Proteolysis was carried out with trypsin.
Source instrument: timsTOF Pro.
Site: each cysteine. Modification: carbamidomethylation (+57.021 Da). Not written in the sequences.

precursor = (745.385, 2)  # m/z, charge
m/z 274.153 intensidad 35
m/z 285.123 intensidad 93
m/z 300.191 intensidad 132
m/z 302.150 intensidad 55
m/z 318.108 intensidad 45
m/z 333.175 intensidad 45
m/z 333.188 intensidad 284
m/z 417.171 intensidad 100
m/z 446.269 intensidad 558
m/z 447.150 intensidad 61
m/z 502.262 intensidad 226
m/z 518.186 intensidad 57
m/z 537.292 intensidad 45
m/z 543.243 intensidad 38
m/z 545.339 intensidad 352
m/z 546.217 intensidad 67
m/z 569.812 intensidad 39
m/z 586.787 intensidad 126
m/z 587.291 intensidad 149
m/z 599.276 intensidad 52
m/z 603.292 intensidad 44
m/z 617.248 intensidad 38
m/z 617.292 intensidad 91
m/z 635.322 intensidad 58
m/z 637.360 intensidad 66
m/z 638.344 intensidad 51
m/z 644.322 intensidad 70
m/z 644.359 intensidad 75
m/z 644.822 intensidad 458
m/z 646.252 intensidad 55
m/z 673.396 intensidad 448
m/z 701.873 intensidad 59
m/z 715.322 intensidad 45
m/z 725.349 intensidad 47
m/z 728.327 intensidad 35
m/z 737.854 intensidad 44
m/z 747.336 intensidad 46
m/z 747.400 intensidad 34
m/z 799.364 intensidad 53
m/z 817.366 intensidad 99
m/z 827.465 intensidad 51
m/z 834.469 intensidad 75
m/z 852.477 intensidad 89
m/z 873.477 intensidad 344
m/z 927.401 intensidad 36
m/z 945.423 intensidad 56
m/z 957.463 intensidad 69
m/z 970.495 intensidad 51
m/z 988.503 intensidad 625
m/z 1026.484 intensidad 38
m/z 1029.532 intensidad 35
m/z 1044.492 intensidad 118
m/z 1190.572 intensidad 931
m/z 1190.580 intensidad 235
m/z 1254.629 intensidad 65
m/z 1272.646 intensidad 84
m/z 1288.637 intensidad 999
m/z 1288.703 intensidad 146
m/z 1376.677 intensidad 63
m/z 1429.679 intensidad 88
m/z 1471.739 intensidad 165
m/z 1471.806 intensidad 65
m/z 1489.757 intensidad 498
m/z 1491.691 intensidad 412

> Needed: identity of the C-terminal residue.
That is arginine (R).

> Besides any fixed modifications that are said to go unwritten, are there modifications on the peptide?
Yes, record oxidation on W4.

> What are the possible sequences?
SLVW(+15.99)DEAQVLTGR
Confidence: 90%

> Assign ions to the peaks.
333.188	y(3) +TGR
446.269	y(4) +L
545.339	y(5) +V
673.396	y(6) +Q
873.477	y(8) +EA
988.503	y(9) +D
1190.580	y(10) +W(+15.99)
701.873	y(12)++ +LV
300.191	b(3) +SLV
502.262	b(4) +W(+15.99)
617.292	b(5) +D
817.366	b(7) +EA
945.423	b(8) +Q
1044.492	b(9) +V
970.495	y(9)-H2O
586.787	y(10)-H2O++
599.276	b(5)-H2O
728.327	b(6)-H2O
799.364	b(7)-H2O
1026.484	b(9)-H2O
1489.757	parent
274.153	int(VW(+15.99)-CO)
302.150	int(VW(+15.99))
318.108	int(W(+15.99)D)
447.150	int(W(+15.99)DE)
518.186	int(W(+15.99)DEA)
546.217	int(VW(+15.99)DE)
587.291	y(10)-H2O++ M+1

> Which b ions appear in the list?
b3, b4, b5, b7, b8 and b9.